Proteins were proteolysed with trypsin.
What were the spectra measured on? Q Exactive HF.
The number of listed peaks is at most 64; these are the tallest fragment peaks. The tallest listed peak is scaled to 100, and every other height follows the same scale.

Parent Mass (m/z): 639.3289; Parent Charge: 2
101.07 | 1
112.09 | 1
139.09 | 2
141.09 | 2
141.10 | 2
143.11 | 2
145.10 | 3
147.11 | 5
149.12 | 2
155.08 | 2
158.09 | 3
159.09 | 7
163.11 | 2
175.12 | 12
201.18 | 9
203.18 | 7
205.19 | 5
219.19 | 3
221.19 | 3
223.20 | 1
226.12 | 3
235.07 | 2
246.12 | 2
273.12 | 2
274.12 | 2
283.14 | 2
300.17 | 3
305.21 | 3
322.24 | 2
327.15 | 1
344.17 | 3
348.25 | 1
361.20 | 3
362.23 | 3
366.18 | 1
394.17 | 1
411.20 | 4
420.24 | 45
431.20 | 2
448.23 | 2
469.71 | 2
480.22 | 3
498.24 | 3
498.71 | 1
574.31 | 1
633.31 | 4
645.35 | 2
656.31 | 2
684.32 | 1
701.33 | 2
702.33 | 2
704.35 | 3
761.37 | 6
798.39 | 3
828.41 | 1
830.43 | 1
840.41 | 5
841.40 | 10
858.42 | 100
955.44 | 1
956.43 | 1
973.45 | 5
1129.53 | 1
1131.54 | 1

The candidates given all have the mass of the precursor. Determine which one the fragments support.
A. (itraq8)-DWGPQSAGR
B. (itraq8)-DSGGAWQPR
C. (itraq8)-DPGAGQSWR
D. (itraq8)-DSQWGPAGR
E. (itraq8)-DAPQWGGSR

It's C: (itraq8)-DPGAGQSWR. A count of matched b and y ions gives 3 for A, 3 for B, 11 for C, 3 for D and 3 for E.

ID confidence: very high, 99%
Ions assigned: 858.42 (y8); 420.24 (b1); 175.12 (y1); 841.40 (y8-NH3); 159.09 (imm. W); 761.37 (y7); 840.41 (y8-H2O); 411.20 (int(PGAGQ)); 633.31 (y5); 344.17 (y2-NH3); 361.20 (y2); 704.35 (y6); 158.09 (y1-NH3); 226.12 (int(PGA)); 283.14 (int(PGAG)); 274.12 (int(SW)); 448.23 (y3); 431.20 (y3-NH3); 155.08 (int(PG)); 246.12 (int(SW-CO)); 645.35 (b4); 273.12 (int(GQS)); 574.31 (b3); 112.09 (imm. R-NH3); 101.07 (imm. Q); 830.43 (b6)